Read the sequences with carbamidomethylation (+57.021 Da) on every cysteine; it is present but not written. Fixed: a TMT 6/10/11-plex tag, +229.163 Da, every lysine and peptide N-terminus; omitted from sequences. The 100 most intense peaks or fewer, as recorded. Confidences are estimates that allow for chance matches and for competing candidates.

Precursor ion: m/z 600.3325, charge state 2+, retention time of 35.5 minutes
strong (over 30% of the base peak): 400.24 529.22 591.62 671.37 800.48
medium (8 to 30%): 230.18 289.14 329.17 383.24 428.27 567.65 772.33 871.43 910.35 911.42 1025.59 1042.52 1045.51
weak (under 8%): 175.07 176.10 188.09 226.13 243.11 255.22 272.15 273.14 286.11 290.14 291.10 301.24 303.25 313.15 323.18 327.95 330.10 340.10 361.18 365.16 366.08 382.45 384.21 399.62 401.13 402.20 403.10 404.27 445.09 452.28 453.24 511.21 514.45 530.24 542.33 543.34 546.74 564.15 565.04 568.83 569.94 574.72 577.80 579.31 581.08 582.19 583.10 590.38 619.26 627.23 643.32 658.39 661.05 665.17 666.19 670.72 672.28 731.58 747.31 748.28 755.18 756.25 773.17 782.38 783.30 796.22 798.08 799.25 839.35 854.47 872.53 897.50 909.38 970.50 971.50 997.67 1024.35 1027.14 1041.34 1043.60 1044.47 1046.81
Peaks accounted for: 175.07: y1, 400.24: y3, 529.22: y4, 658.39: y5, 772.33: y6, 871.43: y7, 329.17: b1, 428.27: b2, 542.33: b3, 671.37: b4, 800.48: b5, 1025.59: b7, 383.24: y3-NH3, 511.21: y4-H2O, 783.30: b5-NH3, 301.24: a1, 591.62: parent-H2O++, 384.21: y3-NH3 13C, 401.13: y3 13C, 530.24: y4 13C, 543.34: b3 13C, 672.28: b4 13C, 773.17: y6 13C, 872.53: y7 13C
Best candidate: VVNEEPQR (almost certain, 99%)
Molecular formula: C48[13C]4H87N14[15N]O17
Monoisotopic mass: 1198.6509 Da
Protein: Golgi membrane protein 1 (GOLM1, Q8NBJ4)
Residues: 260-267
Taxon: Homo sapiens
Neutral mass: 1198.650 Da
Termini: one end was not made by the enzyme
Residues the ladder does not order: P6-Q7

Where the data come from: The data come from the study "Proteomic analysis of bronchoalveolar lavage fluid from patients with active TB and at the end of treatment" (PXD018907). Material from Homo sapiens was analysed. Sample conditions: material: bronchoalveolar lavage fluid supernatant; mixed groups: active TB pretreatment and end of treatment in one TMT set; extract: albumin and IgG depleted, C18 StageTip fractionated peptides; fraction: fraction 1. The digestion used trypsin. MS/MS on Orbitrap Fusion Lumos, fragmentation by CID. Fragment m/z values are accurate only to about 0.5.